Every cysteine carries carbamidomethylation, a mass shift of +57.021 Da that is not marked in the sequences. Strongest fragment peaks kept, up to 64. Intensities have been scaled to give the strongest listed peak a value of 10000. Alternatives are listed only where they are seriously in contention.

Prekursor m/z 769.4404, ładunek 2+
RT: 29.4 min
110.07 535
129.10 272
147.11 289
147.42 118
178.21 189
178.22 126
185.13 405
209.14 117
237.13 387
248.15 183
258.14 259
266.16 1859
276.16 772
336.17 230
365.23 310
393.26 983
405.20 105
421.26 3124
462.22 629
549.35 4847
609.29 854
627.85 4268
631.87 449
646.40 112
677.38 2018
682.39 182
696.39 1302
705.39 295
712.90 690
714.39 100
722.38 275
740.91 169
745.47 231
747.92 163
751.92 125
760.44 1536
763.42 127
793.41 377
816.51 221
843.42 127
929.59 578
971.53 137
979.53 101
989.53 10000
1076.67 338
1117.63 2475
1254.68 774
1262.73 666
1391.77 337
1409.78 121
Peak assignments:
989.53	y9
549.35	b5
627.85	y11^2
421.26	b4
1117.63	y10
677.38	y12^2
266.16	internal-HK
760.44	precursor-18^2
696.39	b13^2
393.26	a4
609.29	y5
1254.68	y11
276.16	y2
712.90	y13^2
1262.73	b12
462.22	y4
929.59	b9
110.07	imm(H)
631.87	b12^2
185.13	b2
237.13	internal-VH
793.41	y7
1076.67	b10
1391.77	b13
365.23	internal-VHK
147.11	y1
722.38	y6
129.10	y1-18
258.14	y2-18
745.47	b7
816.51	b8
209.14	internal-VH-28
646.40	b6
405.20	y3
Proposed sequence: LAVHKPVAIFGEEK, 0.99
Modifications: none | Molecular formula: C72H116N18O19 | Theoretical neutral mass: 1536.8664 Da | Intensity explained: 94% | Bond coverage: 13 of 13

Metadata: Sample conditions: run type: standard. Ions fragmented via HCD. These are synthetic peptides, not a digest.